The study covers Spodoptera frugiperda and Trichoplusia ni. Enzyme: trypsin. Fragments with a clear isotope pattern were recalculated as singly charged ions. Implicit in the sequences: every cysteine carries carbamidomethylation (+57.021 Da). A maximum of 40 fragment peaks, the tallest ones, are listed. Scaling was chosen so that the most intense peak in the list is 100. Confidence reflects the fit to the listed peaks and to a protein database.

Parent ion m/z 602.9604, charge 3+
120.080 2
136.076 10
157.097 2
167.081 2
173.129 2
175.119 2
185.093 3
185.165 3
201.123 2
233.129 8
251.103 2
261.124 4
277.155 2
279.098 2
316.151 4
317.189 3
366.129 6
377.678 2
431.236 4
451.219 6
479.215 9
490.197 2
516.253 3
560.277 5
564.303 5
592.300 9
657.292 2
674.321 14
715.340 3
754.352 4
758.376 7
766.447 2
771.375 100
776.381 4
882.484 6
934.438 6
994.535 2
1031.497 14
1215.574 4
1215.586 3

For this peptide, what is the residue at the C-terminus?
R, arginine.

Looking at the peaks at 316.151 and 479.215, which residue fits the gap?
A gap of 163.064 fits tyrosine (Y), residue mass 163.063.

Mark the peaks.
  175.119 y1 +R
  317.189 y3 +AA
  431.236 y4 +N
  560.277 y5 +E
  674.321 y6 +N
  771.375 y7 +P
  934.438 y8 +Y
  1031.497 y9 +P
  516.253 y9++
  1215.574 y11 +PS
  201.123 b2 +LS
  316.151 b3 +D
  479.215 b4 +Y
  592.300 b5 +L
  776.381 b7 +PS
  657.292 y6-NH3
  754.352 y7-NH3
  377.678 y7-NH3++
  758.376 b7-H2O
  173.129 a2
  451.219 a4
  564.303 a5
  157.097 int. PS-CO
  167.081 int. PS-H2O
  185.093 int. PS
  233.129 int. PY-CO
  251.103 int. DY-CO
  261.124 int. PY
  277.155 int. YL
  279.098 int. DY
  366.129 int. SDY
  136.076 imm Y

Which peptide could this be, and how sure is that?
LSDYLPSPYPNENAAR, confident

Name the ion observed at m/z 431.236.
The ion observed at m/z 431.236 is y4. It represents the last 4 residues (NAAR), charge 1+.

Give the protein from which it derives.
Cytochrome c1, heme protein, mitochondrial (LOC126910667, A0A2H1WKT8, Spodoptera frugiperda), residues 169 to 184 (shared; other genes: 1).

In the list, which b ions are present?
b2, b3, b4, b5 and b7.

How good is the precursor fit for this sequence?
Calc. m/z 602.9601, error +0.5 ppm.